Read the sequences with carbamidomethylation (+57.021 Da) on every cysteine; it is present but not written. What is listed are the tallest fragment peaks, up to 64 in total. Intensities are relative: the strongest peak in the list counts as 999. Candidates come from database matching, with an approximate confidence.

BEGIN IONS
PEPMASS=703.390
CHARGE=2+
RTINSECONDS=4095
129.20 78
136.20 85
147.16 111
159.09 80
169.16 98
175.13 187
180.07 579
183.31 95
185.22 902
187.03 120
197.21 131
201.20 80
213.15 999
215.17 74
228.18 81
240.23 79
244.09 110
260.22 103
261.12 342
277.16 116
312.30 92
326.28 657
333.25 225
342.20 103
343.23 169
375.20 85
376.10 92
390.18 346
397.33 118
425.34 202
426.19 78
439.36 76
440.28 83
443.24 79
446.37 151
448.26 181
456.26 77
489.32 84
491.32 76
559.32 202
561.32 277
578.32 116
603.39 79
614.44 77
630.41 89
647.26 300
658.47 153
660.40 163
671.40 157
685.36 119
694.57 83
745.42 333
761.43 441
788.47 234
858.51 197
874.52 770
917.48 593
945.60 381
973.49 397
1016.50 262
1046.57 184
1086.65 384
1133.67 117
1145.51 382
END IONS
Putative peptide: GTNSTSLSVLATVR - 0.90
Modified residues: none; Formula: C58H104N18O22; Monoisotopic mass: 1404.7573 Da; Matched intensity: 18%; From protein: Uncharacterized protein (SPN3US_0030, G5DEC3); Location: 215-228; Order taken from the database: G1-T2, T12-V13
Ion assignments: y1 = 175.13 | y3 = 375.20 | y4 = 446.37 | y5 = 559.32 | y6 = 658.47 | y7 = 745.42 | y8 = 858.51 | y9 = 945.60 | y10 = 1046.57 | y11 = 1133.67 | b2 = 159.09 | b4-H2O = 342.20 | b4-NH3 = 343.23 | b5-H2O = 443.24 | precursor-H2O^2+ = 694.57

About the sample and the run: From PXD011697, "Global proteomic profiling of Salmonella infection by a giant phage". The sample originates from Salmonella phage SPN3US. Conditions of this sample: material: cells; medium: M9CA medium with glucose. Proteins were digested with trypsin. For these measurements the instrument was Orbitrap Fusion Lumos. Fragments were measured at unit resolution, so match them within 0.5 m/z.